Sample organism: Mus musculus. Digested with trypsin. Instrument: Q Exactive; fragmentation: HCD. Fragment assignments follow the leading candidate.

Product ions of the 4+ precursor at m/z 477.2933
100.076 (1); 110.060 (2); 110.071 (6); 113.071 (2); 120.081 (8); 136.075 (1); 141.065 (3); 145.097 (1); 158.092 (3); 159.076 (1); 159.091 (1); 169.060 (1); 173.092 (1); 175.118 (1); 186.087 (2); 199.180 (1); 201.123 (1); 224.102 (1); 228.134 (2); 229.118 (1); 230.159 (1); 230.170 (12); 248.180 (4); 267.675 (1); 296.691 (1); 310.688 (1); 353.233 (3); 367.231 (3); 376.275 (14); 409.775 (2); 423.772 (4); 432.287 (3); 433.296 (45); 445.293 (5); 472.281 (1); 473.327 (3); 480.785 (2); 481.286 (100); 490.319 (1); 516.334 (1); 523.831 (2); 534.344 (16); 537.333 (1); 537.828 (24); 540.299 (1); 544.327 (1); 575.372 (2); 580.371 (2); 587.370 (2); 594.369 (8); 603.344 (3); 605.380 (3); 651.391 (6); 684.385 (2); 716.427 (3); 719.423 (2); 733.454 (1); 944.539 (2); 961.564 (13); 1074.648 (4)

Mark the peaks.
{"y1 +K[TMT6plex]": 376.275, "y2 +G": 433.296, "y3 +T": 534.344, "y3++": 267.675, "y4 +A": 605.380, "y5 +N": 719.423, "b3++ +[TMT6plex]-RSF": 310.688, "b4 +L": 733.454, "b4++": 367.231, "b5++ +L": 423.772, "b6 +D": 961.564, "b6++": 481.286, "b7 +L": 1074.648, "b7++": 537.828, "b8++ +L": 594.369, "b9++ +N": 651.391, "y3-H2O": 516.334, "y4-H2O": 587.370, "b3-NH3": 603.344, "b4-NH3": 716.427, "b6-NH3": 944.539, "b6-H2O++": 472.281, "int TG-H2O": 141.065, "int AT-CO": 145.097, "int NA-CO": 158.092, "int TG": 159.076, "int AT": 173.092, "int NA": 186.087, "int LD-CO": 201.123, "int LN": 228.134, "int LD": 229.118, "Imm-F": 120.081, "tag ion": 230.170}

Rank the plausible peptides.
[TMT6plex]-RSFLLDLLNATGK[TMT6plex], probability 99%

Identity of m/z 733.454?
The m/z 733.454 peak is b4, meaning the first 4 residues (RSFL), charge 1+.

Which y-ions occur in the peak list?
y1, y2, y3, y4 and y5.

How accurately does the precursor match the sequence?
Calculated m/z: 477.2936; error: -0.6 ppm.

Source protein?
Putative ATP-dependent RNA helicase Pl10 (D1Pas1, P16381), residues 427 to 439 (not unique: other genes encoding it, 2).